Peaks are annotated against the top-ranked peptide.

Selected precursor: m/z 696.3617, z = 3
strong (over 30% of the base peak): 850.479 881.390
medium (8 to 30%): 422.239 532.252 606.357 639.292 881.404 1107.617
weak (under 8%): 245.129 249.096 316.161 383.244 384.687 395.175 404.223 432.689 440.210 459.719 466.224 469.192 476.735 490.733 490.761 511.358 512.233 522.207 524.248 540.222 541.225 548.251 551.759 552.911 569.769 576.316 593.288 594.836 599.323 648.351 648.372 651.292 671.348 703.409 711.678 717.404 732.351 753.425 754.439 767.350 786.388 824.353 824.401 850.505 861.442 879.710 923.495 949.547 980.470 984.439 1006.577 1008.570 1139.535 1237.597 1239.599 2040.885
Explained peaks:
- internal PF, 245.13
- b2-H2O, 249.10
- y4, 422.24
- b9-NH3++, 432.69
- b4, 469.19
- b10++, 490.73
- b5-H2O, 522.21
- b11-H2O++, 532.25
- b5, 540.22
- b12++, 569.77
- internal PFAIF, 576.32
- y12-H2O++, 594.84
- y6, 606.36
- b6, 639.29
- b15-H2O++, 732.35
- y7, 753.43
- b7, 767.35
- y8, 850.48
- b9, 881.39
- y9, 949.55
- b10, 980.47
- y10, 1006.58
- y11, 1107.62
- b13, 1237.60
Top hit: EHAMAVQGGVTGVPFAIFAGK (confidence 0.99)
Mods: none | Molecular formula: C95H147N25O26S | Error: -1.8 ppm | Share of listed intensity explained: 66% | Cleavages seen: 12 of 20 | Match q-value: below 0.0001 | Protein: FrnE protein (CCNA_01919, A0A0H3C932) | Taxon: Caulobacter vibrioides | Order not shown by the fragments: E1-M4, A16-I17, F18-K21

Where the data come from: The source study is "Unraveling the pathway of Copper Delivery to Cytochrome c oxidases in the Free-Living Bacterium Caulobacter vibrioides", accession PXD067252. Source organism: Caulobacter vibrioides NA1000. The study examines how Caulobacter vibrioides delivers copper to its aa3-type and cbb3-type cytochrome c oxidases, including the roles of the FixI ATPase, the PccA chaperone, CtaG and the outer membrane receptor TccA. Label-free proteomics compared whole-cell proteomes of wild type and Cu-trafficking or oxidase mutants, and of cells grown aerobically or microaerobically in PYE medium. Sample details: strain: NA1000; material: whole cells. Digested with trypsin. MS/MS acquired on timsTOF Pro.